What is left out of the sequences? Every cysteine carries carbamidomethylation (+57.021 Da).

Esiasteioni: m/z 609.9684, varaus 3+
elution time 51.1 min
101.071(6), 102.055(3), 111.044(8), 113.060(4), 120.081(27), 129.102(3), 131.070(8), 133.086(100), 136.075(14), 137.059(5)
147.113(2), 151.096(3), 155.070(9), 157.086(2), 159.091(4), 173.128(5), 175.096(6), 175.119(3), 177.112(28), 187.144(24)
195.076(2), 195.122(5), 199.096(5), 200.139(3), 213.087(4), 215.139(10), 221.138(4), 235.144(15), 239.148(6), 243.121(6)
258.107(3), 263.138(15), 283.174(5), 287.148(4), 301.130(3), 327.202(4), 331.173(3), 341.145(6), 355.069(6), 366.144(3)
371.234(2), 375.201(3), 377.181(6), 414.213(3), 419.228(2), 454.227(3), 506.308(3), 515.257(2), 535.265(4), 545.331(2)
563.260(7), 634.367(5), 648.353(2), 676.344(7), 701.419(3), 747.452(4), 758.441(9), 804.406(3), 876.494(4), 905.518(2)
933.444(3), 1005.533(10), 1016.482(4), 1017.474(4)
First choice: FSQMNSDLFGGVDAIVK
Assignment confidence: good
Calculated monoisotopic mass: 1826.8873 Da | Precursor error: -2.1 ppm | Share of listed intensity explained: 11% | Bond coverage: 5 of 16 | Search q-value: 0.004 | Observed mass: 1826.883 Da | Residues the ladder does not order: F1-L8, G11-V12, D13-V16
Ions assigned:
101.071(6) imm. Q, 102.055(3) n/a, 111.044(8) n/a, 113.060(4) n/a, 120.081(27) imm. F, 129.102(3) y1-H2O, 131.070(8) n/a, 133.086(100) n/a, 136.075(14) n/a, 137.059(5) n/a
147.113(2) y1, 151.096(3) n/a, 155.070(9) n/a, 157.086(2) n/a, 159.091(4) n/a, 173.128(5) n/a, 175.096(6) n/a, 175.119(3) n/a, 177.112(28) n/a, 187.144(24) n/a
195.076(2) n/a, 195.122(5) n/a, 199.096(5) n/a, 200.139(3) n/a, 213.087(4) n/a, 215.139(10) n/a, 221.138(4) n/a, 235.144(15) n/a, 239.148(6) n/a, 243.121(6) n/a
258.107(3) n/a, 263.138(15) n/a, 283.174(5) n/a, 287.148(4) n/a, 301.130(3) n/a, 327.202(4) n/a, 331.173(3) n/a, 341.145(6) n/a, 355.069(6) n/a, 366.144(3) n/a
371.234(2) n/a, 375.201(3) n/a, 377.181(6) n/a, 414.213(3) n/a, 419.228(2) n/a, 454.227(3) n/a, 506.308(3) n/a, 515.257(2) n/a, 535.265(4) n/a, 545.331(2) y5
563.260(7) n/a, 634.367(5) n/a, 648.353(2) n/a, 676.344(7) n/a, 701.419(3) y7, 747.452(4) n/a, 758.441(9) y8, 804.406(3) n/a, 876.494(4) n/a, 905.518(2) y9
933.444(3) n/a, 1005.533(10) n/a, 1016.482(4) n/a, 1017.474(4) n/a

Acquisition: The sample comes from Arabidopsis thaliana. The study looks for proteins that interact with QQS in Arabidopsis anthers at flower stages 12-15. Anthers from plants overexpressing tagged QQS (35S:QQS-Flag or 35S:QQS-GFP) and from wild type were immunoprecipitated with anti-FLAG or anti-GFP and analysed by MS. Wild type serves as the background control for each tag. The sample: material: anthers; time: flower stage 12-15; genotype: QQS overexpression (35S:QQS-GFP); extract: anti-GFP immunoprecipitation. Proteins were proteolysed with trypsin. Tandem mass spectra were obtained on LTQ by means of HCD fragmentation.